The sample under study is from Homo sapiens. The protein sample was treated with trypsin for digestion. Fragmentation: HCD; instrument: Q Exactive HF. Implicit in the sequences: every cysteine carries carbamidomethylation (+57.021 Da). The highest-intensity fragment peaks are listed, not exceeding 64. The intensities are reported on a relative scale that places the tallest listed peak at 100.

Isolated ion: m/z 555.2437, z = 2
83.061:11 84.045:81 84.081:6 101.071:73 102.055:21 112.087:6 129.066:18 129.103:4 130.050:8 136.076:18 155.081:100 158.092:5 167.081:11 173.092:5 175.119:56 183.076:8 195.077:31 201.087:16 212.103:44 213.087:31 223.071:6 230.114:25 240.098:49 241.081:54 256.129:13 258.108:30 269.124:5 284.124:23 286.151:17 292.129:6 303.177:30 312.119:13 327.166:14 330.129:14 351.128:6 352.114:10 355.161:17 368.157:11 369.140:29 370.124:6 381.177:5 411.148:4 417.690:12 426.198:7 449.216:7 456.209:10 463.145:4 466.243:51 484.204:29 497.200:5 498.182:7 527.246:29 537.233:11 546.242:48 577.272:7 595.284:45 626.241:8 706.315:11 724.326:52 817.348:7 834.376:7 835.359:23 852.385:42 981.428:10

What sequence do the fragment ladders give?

The precursor's neutral mass is 1108.473 Da, given m/z 555.2437 and charge 2+.

y series, reading in from the C-terminus, initial value water plus a proton (19.018):
y1 175.119: +156.101 = R
y2 303.177: +128.058 = Q
y3 466.243: +163.066 = Y
y4 595.284: +129.041 = E
y5 724.326: +129.042 = E
y6 852.385: +128.059 = Q
y7 981.428: +129.043 = E
Last y ion to whole peptide (MH+): 128.05 = Q

The peptide QEQEEYQR is the match, with a theoretical mass of 1108.479 Da.

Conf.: 90%
Peak identities:
y1	175.119
y2	303.177
y3	466.243
y4	595.284
y5	724.326
y6	852.385
y7	981.428
b2	258.108
y1-NH3	158.092
y2-NH3	286.151
y3-NH3	449.216
y4-H2O	577.272
y5-H2O	706.315
y6-H2O	834.376
y6-NH3	835.359
y6-H2O^2	417.690
b2-H2O	240.098
b2-NH3	241.081
b3-H2O	368.157
b3-NH3	369.140
b4-H2O	497.200
b4-NH3	498.182
b5-H2O	626.241
a1	101.071
a2	230.114
p-H2O^2	546.242
internal YQ	292.129
imm. E-H2O	84.045
imm. E	102.055
imm. R-NH3	112.087
imm. Y	136.076